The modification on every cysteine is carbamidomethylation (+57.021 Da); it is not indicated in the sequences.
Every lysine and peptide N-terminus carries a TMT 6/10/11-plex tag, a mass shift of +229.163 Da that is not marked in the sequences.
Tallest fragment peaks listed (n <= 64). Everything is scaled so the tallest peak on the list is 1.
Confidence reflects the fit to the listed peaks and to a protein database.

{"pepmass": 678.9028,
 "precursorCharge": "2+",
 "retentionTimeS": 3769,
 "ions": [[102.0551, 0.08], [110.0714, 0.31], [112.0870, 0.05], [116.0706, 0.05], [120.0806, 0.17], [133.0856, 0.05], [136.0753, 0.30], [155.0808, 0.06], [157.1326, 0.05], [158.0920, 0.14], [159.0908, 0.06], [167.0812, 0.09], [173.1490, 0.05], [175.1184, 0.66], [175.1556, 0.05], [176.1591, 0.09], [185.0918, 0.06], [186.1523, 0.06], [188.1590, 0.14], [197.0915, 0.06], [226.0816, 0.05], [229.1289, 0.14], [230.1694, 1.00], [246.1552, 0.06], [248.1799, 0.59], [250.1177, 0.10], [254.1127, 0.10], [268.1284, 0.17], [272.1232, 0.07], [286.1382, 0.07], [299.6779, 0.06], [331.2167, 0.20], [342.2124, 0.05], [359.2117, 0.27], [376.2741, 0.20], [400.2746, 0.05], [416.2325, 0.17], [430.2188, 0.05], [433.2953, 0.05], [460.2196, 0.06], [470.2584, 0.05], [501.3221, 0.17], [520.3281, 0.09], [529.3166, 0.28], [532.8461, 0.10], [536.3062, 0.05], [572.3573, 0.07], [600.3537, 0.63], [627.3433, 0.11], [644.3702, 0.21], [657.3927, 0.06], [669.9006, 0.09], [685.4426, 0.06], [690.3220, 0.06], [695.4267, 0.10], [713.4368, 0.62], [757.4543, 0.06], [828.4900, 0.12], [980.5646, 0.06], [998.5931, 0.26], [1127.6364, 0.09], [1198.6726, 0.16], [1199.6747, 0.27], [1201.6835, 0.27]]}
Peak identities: 175.1184 -> y1; 246.1552 -> y2; 644.3702 -> y6; 757.4543 -> y7; 828.4900 -> y8; 998.5931 -> y10; 359.2117 -> b1; 416.2325 -> b2; 529.3166 -> b3; 600.3537 -> b4; 713.4368 -> b5; 158.0920 -> y1-NH3; 229.1289 -> y2-NH3; 342.2124 -> y3-NH3; 627.3433 -> y6-NH3; 695.4267 -> b5-H2O; 980.5646 -> b8-H2O; 331.2167 -> a1; 501.3221 -> a3; 572.3573 -> a4; 685.4426 -> a5; 669.9006 -> parent-H2O++; 167.0812 -> internal PS-H2O; 185.0918 -> internal PS; 268.1284 -> internal PST-H2O; 286.1382 -> internal PST; 470.2584 -> internal PSTLA; 102.0551 -> E immonium; 112.0870 -> R-NH3 immonium; 230.1694 -> cleaved tag
Shortlist: {"EGLALPSTLAR": "99%"}
Elemental formula: C57[13C]4H106N15[15N]O18
Precursor error: -4.8 ppm
Bond coverage: 7 of 10
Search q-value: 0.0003
From protein: Replication factor C subunit 3 (Rfc3, Q8R323)
Protein positions: 203-213
Neutral mass: 1355.791 Da
Residues whose order the peaks leave open: P6-L9

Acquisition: Source species: Mus musculus. Sample conditions: material: CD4+ T cell blasts; extract: streptavidin affinity purification; mixed: p110δ-AviTag vs control pull-down, unstimulated vs TCR-stimulated. Protease: trypsin. The peptide ions were fragmented by HCD; the mass spectrometer was Q Exactive Plus.